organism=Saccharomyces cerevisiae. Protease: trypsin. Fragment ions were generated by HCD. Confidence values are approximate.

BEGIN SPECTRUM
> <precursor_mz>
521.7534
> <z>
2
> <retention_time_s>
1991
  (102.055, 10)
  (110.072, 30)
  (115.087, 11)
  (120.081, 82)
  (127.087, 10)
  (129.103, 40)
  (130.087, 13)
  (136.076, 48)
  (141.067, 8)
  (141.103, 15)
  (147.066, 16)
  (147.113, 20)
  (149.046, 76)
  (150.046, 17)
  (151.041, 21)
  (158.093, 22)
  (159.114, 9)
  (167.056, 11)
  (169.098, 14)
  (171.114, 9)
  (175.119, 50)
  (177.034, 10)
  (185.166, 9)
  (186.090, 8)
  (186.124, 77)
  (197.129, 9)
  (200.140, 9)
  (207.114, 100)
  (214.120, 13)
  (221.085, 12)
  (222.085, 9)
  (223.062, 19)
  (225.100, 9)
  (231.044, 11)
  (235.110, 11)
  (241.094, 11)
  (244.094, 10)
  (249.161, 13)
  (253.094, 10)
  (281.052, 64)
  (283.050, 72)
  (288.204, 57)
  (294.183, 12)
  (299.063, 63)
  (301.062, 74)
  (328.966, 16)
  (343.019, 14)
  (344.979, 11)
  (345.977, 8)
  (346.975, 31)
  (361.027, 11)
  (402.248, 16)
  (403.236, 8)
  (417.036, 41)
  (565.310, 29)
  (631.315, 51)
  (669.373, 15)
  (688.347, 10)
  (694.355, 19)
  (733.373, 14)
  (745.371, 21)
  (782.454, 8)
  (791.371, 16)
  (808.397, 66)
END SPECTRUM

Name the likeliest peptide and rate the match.
SFNEYLNR
Confidence: 99%

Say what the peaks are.
E immonium at 102.055; F immonium at 120.081; Y immonium at 136.076; y1-NH3 at 158.093; y1 at 175.119; a2 at 207.114; b2 at 235.110; y3 at 402.248; y4 at 565.310; y5 at 694.355; y6-NH3 at 791.371; y6 at 808.397